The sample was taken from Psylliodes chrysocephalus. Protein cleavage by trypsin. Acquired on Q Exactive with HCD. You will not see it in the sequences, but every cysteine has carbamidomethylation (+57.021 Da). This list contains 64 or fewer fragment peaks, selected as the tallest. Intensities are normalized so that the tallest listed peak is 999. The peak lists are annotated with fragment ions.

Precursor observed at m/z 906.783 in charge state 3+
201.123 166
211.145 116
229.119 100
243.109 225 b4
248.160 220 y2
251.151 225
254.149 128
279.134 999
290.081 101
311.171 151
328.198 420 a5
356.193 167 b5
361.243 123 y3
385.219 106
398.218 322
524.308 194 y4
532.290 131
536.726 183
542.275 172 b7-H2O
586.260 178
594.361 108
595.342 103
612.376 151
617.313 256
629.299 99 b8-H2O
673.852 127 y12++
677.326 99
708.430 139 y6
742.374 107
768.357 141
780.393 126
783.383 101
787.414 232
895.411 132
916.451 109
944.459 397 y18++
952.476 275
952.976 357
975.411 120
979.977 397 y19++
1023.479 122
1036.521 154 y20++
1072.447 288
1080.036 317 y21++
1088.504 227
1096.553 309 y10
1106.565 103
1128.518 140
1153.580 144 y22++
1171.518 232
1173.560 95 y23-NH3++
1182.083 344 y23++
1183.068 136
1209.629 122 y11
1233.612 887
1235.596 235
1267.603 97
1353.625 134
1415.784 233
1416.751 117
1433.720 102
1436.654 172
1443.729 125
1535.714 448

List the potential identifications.
GGAGLGFSIAGGTDNPHIGDDTAIYITK - very high

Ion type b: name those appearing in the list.
b4 and b5.

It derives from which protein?
Disks large 1 tumor suppressor protein (PSYICH_LOCUS9972, A0A9P0CX04), residues 17 to 44.

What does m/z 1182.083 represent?
The peak at m/z 1182.083 comes from y23++, that is, the last 23 residues (GFSIAGGTDNPHIGDDTAIYITK), charge 2+.